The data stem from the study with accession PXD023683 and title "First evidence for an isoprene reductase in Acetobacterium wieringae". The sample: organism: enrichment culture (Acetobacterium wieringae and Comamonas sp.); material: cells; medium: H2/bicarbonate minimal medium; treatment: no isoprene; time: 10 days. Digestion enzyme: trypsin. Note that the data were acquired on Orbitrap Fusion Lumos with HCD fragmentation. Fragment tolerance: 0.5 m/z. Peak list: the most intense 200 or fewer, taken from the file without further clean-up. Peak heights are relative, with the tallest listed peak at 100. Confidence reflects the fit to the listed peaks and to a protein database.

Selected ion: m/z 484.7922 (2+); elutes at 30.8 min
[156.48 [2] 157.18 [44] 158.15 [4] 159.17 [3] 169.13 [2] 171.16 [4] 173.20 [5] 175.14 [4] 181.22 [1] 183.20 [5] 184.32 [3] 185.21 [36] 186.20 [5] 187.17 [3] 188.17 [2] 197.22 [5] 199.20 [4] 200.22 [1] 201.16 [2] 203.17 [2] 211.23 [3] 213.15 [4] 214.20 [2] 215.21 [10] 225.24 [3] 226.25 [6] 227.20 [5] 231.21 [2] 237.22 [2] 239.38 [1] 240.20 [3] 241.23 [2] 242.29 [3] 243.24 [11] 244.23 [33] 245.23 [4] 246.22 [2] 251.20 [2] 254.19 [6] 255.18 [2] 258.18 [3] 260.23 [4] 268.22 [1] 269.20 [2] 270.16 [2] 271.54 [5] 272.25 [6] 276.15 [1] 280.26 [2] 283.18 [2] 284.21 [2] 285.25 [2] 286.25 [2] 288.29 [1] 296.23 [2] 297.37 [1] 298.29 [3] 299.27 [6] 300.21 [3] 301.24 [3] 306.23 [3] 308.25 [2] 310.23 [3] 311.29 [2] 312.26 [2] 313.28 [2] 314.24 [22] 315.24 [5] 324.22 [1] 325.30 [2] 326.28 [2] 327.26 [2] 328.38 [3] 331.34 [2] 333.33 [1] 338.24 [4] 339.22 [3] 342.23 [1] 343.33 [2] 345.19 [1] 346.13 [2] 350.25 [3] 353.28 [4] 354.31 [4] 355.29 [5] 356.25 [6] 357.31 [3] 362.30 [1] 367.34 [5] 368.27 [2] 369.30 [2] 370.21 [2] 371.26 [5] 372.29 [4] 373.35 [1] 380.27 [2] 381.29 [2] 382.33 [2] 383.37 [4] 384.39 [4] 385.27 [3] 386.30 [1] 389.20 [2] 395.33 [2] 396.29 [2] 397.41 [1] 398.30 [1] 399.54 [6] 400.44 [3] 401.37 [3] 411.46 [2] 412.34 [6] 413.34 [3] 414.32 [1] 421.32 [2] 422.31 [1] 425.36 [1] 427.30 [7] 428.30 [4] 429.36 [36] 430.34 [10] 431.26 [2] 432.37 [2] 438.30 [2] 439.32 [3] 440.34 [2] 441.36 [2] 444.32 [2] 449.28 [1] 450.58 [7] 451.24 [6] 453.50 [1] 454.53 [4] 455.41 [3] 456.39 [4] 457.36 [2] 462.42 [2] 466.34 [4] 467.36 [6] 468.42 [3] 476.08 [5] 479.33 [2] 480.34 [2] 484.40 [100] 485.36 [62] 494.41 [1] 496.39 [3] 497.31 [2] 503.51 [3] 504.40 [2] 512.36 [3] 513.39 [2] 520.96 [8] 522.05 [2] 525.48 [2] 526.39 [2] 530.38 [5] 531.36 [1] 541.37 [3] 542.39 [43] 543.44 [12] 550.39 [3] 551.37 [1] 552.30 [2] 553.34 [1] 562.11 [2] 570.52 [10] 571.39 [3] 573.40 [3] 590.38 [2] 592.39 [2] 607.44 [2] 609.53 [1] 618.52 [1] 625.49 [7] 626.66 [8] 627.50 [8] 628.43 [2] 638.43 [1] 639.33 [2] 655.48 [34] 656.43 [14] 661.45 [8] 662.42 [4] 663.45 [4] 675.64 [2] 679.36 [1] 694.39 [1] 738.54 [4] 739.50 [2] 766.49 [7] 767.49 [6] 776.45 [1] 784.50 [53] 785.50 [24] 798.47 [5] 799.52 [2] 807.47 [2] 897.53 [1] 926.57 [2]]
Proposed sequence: ALEIIGQPK [98%]
Mods: none | Molecular formula: C44H77N11O13 | Bond coverage: 5 of 8 | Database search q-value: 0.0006 | Measured neutral mass: 967.570 Da | Stretches of unproven order: A1-L2, G6-Q7, P8-K9
Peaks accounted for: 784.50 (y7), 157.18 (a2), 542.39 (y5), 185.21 (b2), 429.36 (y4), 655.48 (y6), 244.23 (y2), 785.50 (y7 isotope), 314.24 (b3), 656.43 (y6 isotope), 543.44 (y5 isotope), 215.21 (y4++), 430.34 (y4 isotope), 766.49 (y7-H2O), 427.30 (b4), 226.25 (y2-H2O), 476.08 (prec-H2O++), 355.29 (y3-NH3), 286.25 (a3), 296.23 (b3-H2O)